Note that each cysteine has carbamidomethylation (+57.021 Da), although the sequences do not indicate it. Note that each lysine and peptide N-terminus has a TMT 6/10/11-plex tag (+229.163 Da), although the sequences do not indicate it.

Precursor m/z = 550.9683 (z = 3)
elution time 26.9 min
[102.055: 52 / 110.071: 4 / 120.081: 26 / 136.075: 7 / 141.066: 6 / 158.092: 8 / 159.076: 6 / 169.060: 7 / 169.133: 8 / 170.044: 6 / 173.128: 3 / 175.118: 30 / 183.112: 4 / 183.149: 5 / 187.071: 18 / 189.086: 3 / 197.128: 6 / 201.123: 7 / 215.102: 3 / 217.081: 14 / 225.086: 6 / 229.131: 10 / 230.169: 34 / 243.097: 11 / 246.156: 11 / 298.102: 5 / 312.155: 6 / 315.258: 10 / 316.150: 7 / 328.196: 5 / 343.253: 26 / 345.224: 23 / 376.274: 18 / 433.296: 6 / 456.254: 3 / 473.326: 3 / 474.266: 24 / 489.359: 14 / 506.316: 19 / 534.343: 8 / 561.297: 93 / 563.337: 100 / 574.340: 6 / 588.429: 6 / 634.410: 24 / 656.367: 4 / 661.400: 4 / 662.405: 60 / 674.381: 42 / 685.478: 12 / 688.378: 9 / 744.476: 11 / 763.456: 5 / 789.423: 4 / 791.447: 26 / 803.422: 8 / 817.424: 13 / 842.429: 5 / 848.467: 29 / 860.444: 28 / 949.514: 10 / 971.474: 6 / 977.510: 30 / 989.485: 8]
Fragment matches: 175.118 [y1], 246.156 [y2], 345.224 [y3], 474.266 [y4], 561.297 [y5], 674.381 [y6], 803.422 [y7], 860.444 [y8], 989.485 [y9], 343.253 [b1], 506.316 [b2], 563.337 [b3], 662.405 [b4], 791.447 [b5], 848.467 [b6], 977.510 [b7], 158.092 [y1-NH3], 229.131 [y2-NH3], 328.196 [y3-NH3], 456.254 [y4-H2O], 656.367 [y6-H2O], 842.429 [y8-H2O], 971.474 [y9-H2O], 315.258 [a1], 634.410 [a4], 763.456 [a5], 949.514 [a7], 159.076 [internal EG-CO], 169.060 [internal EG-H2O], 173.128 [internal LS-CO], 183.112 [internal LS-H2O], 187.071 [internal EG], 189.086 [internal SE-CO], 201.123 [internal LS], 217.081 [internal SE], 316.150 [internal SEV], 102.055 [immonium E], 136.075 [immonium Y], 230.169 [tag ion]
Possible peptides:
1. LYGVEGELSEVAR 99%
Mods: only the fixed ones; Elemental formula: C70[13C]4H120N17[15N]O24; Monoisotopic mass: 1649.8827 Da; Precursor mass error: +0.2 ppm; Explained intensity: 80%; Backbone bonds with an ion: 12 of 12; From protein: Diphosphomevalonate decarboxylase (MVD, A0A8V0Y2W7); Observed mass: 1649.883 Da; Residues whose order the peaks leave open: none

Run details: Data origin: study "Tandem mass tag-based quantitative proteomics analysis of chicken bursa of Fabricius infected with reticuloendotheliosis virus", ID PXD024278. The analysed material came from Gallus gallus. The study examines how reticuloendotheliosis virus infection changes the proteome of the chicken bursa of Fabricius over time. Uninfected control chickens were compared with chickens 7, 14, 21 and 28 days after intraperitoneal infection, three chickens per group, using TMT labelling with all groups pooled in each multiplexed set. Recorded for this sample: strain: specific-pathogen-free chicken; material: bursa of Fabricius; fraction: 5. Peptides were generated by digestion with trypsin. Setup: Q Exactive Plus, HCD.